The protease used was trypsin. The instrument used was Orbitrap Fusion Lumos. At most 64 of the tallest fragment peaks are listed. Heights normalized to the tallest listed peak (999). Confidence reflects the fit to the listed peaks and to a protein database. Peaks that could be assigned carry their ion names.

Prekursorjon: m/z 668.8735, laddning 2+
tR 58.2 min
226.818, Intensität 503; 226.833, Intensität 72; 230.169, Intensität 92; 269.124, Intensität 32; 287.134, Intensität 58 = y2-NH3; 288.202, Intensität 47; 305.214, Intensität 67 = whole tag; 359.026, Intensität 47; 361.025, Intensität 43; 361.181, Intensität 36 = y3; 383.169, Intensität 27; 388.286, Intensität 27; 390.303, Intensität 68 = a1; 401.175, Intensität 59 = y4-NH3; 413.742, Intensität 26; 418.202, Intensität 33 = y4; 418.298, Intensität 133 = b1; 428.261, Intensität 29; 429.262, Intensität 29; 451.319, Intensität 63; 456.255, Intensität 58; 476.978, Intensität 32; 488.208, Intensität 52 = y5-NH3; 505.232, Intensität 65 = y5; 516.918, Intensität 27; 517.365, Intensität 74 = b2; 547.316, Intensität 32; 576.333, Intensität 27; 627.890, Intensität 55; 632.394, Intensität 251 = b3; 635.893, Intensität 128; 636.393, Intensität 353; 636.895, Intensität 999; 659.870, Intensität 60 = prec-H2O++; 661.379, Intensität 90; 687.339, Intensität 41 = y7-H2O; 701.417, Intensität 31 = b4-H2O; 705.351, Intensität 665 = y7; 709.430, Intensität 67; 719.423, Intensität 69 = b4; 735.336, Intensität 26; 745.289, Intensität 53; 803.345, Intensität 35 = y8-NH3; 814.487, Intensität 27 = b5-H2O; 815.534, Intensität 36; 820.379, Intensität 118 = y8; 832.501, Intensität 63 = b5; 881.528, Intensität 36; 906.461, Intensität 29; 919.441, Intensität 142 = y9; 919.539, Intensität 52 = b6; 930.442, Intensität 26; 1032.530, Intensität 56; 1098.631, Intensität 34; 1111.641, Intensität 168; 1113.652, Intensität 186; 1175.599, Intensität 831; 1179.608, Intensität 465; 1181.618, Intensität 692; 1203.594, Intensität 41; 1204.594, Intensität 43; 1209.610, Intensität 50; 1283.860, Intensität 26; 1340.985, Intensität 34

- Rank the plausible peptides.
  1. (+304.21)-LVDSLSGGER	firm, 99%

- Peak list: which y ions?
  y3, y4, y5, y7, y8 and y9.

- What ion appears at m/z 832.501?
  Ion: b5. m/z: 832.501. Corresponds to the first 5 residues (LVDSL), charge 1+.